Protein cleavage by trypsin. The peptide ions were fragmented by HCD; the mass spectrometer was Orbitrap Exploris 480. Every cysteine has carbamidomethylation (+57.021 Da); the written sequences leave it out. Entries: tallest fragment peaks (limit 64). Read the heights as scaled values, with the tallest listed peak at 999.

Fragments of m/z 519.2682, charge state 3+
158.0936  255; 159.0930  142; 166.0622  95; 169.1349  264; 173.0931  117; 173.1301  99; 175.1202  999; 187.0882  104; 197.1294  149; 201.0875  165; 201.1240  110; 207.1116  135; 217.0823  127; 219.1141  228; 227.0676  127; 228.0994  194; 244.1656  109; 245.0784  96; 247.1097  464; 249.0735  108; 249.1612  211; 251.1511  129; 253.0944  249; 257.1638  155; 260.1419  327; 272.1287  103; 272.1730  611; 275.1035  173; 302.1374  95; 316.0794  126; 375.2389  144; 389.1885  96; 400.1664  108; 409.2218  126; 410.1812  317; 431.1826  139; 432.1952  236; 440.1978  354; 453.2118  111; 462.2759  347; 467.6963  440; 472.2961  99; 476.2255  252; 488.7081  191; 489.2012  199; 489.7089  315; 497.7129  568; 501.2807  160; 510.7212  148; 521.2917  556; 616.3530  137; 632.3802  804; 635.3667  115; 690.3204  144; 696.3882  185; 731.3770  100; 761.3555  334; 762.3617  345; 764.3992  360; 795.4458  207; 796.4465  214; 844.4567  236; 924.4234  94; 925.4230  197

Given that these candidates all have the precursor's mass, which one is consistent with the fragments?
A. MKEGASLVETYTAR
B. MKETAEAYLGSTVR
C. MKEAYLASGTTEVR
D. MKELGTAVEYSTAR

B. Matched fragment ions of the b and y series: 3 for A, 10 for B, 4 for C and 4 for D.

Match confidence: 0.99
Marked peaks: 158.0936 y1-NH3 | 175.1202 y1 | 257.1638 y2-NH3 | 260.1419 b2 | 272.1287 internal AEA | 302.1374 internal ETA | 375.2389 y3 | 389.1885 b3 | 431.1826 internal ETAE | 462.2759 y4 | 501.2807 y5-H2O | 632.3802 y6 | 690.3204 b6 | 761.3555 b7 | 795.4458 y7 | 796.4465 y7 isotope | 924.4234 b8